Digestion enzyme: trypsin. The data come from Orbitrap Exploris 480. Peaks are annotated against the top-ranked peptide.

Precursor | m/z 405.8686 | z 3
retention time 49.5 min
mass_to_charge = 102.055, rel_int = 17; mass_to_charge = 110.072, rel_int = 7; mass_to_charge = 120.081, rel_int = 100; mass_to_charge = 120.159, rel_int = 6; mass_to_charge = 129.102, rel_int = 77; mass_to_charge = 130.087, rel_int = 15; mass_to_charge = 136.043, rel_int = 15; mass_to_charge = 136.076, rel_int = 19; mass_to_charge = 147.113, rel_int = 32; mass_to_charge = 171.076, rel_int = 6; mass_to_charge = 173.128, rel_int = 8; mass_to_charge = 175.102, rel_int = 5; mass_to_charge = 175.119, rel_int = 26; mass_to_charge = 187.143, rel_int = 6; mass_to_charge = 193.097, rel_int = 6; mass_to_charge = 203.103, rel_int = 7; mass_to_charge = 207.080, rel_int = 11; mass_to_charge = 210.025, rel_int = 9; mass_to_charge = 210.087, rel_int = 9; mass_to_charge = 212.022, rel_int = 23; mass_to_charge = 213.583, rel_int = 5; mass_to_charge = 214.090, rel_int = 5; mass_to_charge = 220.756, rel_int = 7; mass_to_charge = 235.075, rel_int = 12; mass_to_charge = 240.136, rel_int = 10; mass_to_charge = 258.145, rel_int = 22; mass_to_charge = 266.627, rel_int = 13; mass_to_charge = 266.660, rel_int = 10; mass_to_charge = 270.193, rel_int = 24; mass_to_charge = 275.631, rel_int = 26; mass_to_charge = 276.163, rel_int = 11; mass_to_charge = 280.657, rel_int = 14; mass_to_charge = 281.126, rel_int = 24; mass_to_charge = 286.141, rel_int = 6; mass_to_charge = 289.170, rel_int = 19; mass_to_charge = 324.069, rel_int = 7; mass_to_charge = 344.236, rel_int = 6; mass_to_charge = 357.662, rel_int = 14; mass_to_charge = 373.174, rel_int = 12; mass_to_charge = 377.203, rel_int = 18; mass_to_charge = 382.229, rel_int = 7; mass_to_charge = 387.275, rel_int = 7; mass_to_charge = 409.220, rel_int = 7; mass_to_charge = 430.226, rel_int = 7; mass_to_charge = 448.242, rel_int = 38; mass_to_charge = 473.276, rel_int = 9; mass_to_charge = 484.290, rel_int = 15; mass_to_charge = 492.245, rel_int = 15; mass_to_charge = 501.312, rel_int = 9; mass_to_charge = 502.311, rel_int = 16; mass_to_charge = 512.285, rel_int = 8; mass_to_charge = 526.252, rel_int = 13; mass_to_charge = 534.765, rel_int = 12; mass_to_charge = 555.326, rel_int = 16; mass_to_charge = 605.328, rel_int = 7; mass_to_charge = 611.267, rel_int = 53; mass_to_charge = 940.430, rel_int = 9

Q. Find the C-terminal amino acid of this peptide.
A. Lysine (K)

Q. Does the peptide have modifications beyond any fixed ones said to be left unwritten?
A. Yes, dioxidation on M6.

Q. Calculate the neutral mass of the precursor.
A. That works out to 1214.584 Da: (m/z − 1.00728) × 3.

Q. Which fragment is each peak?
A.
m/z 147.11: y1 +K
m/z 377.20: y3 +TE
m/z 448.24: y4 +A
m/z 611.27: y5 +M(diox)
m/z 534.77: y9++
m/z 492.25: b4
m/z 605.33: b5 +L
m/z 940.43: b8 +M(diox)AT
m/z 129.10: y1-H2O
m/z 130.09: y1-NH3
m/z 258.15: y2-H2O
m/z 430.23: y4-H2O
m/z 102.06: imm(E)
m/z 120.08: imm(F)

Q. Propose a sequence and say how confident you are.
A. FKESLM(diox)ATEK
Confidence: 90%

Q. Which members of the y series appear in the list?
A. y1, y3, y4, y5 and y9.

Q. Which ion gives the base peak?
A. The annotation at m/z 120.081 is imm(F), which stands for the immonium ion of phenylalanine.

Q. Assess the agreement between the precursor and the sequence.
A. Error in ppm: -1.1 (calculated m/z 405.8690).

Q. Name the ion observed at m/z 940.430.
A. The m/z 940.430 peak is b8, meaning the first 8 residues (FKESLMAT), charge 1+.